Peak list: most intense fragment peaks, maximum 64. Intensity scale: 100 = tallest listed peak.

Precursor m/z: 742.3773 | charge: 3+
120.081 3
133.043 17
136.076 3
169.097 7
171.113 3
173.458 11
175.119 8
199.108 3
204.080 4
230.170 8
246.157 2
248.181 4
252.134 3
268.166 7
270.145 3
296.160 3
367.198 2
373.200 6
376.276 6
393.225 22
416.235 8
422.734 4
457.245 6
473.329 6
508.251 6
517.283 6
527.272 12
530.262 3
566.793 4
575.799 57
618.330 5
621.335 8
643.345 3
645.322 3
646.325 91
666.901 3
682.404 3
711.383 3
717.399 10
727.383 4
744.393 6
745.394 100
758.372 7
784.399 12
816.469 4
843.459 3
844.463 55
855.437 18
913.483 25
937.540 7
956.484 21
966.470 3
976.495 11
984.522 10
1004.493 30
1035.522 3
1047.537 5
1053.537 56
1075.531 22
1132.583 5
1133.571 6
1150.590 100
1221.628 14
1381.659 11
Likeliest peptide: (tmt)-ADTEVVC(cam)APPTAYIDFAR (prob. 0.99)
PTMs: a TMT 6/10/11-plex tag on the N-terminus and carbamidomethylation on C7; Formula: C96[13C]4H154N23[15N]O31S; Error: +2.9 ppm; Matched intensity: 86%; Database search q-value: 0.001; From protein: Triosephosphate isomerase (TPI1, P60174); Residues: 36-53; Organism: Homo sapiens; Precursor neutral mass: 2224.110 Da; Specificity: one end was not made by the enzyme
Assigned peaks: 120.081 imm. F, 133.043 imm. C(cam), 136.076 imm. Y, 169.097 AP internal, 171.113 PT-CO internal, 175.119 y1, 199.108 PT internal, 230.170 cleaved tag, 246.157 y2, 252.134 PTA-H2O internal, 270.145 PTA internal, 296.160 PPT internal, 367.198 APPT internal, 393.225 y3, 416.235 b2, 508.251 y4, 517.283 b3, 527.272 y9^2, 530.262 PPTAY internal, 566.793 y10-H2O^2, 575.799 y10^2, 618.330 a4, 621.335 y5, 643.345 PPTAYI internal, 646.325 b4, 717.399 a5, 727.383 b5-H2O, 745.394 b5, 784.399 y6, 816.469 a6, 844.463 b6, 855.437 y7, 956.484 y8, 976.495 a7, 1004.493 b7, 1035.522 y9-H2O, 1047.537 a8, 1053.537 y9, 1075.531 b8, 1132.583 y10-H2O, 1133.571 y10-NH3, 1150.590 y10, 1221.628 y11, 1381.659 y12

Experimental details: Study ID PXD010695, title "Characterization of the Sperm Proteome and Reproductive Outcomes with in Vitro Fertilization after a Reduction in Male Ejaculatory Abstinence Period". organism=Homo sapiens. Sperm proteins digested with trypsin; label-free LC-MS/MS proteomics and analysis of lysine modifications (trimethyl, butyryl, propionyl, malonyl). The proteins had been digested by trypsin. How were the spectra acquired? On Orbitrap Fusion, using HCD.